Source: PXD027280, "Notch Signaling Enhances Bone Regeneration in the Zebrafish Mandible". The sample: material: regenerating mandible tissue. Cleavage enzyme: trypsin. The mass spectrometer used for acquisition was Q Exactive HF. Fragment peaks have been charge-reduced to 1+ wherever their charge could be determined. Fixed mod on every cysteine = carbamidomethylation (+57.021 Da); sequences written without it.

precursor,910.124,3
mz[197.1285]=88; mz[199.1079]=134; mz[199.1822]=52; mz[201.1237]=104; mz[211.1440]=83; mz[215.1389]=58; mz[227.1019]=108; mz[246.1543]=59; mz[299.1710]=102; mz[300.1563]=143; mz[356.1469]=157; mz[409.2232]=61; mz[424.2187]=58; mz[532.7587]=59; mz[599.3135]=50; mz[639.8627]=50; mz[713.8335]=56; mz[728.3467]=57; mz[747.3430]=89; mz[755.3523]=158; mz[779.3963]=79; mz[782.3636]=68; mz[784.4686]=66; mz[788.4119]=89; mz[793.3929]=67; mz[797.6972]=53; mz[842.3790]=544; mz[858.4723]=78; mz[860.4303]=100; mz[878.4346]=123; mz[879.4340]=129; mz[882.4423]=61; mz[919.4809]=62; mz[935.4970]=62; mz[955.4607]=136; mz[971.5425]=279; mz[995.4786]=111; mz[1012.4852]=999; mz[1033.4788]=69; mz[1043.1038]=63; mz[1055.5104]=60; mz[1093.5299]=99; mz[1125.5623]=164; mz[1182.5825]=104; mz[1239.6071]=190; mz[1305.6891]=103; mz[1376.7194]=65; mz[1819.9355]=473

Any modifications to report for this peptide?
No.

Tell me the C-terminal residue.
Arginine, written R.

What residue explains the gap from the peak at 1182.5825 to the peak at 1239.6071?
It works out to 57.0246, which fits glycine (G) (residue mass 57.0215).

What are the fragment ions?
199.1079  internal PE-CO
201.1237  internal LS
211.1440  internal IP
215.1389  a(2)+
227.1019  internal PE
246.1543  y(2)+
299.1710  internal GIQ
300.1563  b(3)+
409.2232  y(3)+
599.3135  b(6)-H2O+
755.3523  y(6)+
842.3790  y(7)+
858.4723  b(8)+
955.4607  y(8)+
971.5425  b(9)+
995.4786  y(9)-NH3+
1012.4852  y(9)+
1125.5623  y(10)+
1182.5825  y(11)+
1239.6071  y(12)+

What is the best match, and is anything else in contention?
ELGLFGIQIPEEYGGLGLSNTMYAR (almost certain)

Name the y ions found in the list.
y2, y3, y6, y7, y8, y9, y10, y11 and y12.

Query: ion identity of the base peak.
m/z 1012.4852 is y(9)+: the last 9 residues (GLSNTMYAR), charge 1+.

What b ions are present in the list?
b3, b8 and b9.

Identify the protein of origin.
Complex I assembly factor ACAD9, mitochondrial (acad9, Q1ED16), residues 113 to 137.